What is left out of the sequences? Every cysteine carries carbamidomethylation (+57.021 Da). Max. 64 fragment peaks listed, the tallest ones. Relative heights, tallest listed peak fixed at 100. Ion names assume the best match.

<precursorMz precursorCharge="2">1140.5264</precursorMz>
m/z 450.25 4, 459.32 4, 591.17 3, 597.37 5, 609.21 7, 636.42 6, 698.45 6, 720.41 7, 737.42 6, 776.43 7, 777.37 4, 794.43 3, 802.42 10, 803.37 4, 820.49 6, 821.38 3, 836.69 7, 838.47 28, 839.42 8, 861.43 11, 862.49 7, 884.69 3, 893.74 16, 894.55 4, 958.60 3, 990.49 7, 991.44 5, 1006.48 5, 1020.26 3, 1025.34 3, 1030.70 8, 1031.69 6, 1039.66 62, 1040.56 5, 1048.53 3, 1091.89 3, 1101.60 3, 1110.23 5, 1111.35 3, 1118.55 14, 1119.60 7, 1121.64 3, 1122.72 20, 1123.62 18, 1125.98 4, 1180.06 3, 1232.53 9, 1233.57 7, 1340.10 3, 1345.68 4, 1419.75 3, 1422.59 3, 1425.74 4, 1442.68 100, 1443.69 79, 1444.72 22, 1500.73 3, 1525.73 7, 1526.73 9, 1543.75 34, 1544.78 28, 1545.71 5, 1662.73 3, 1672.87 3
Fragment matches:
m/z 450.25: y4
m/z 591.17: b5-H2O
m/z 597.37: y5
m/z 609.21: b5
m/z 698.45: y6
m/z 720.41: b6-NH3
m/z 737.42: b6
m/z 820.49: b7-H2O
m/z 838.47: b7
m/z 839.42: b7 M+1
m/z 861.43: y7
m/z 862.49: y7 M+1
m/z 893.74: y15^2
m/z 990.49: y8
m/z 991.44: y8 M+1
m/z 1039.66: y17^2
m/z 1048.53: b9
m/z 1118.55: y9
m/z 1119.60: y9 M+1
m/z 1232.53: y10
m/z 1233.57: y10 M+1
m/z 1345.68: y11
m/z 1419.75: b12
m/z 1425.74: y12-NH3
m/z 1442.68: y12
m/z 1443.69: y12 M+1
m/z 1525.73: y13-H2O
m/z 1526.73: y13-NH3
m/z 1543.75: y13
m/z 1544.78: y13 M+1
Suggested sequence: SDYENKTPLNQEYTFSSTR
Confidence: almost certain
Chemical formula: C98H146N26O37 | Cleavages seen: 13 of 18 | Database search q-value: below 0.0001 | Neutral mass: 2279.038 Da

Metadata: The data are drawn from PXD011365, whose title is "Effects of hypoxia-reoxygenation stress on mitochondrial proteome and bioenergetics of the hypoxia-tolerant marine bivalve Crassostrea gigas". The origin of the sample is Magallana gigas. The sample: material: gill mitochondria; extract: phosphoprotein-enriched mitochondrial proteins. Protease for the digest: trypsin. Fragment tolerance: 0.5 m/z.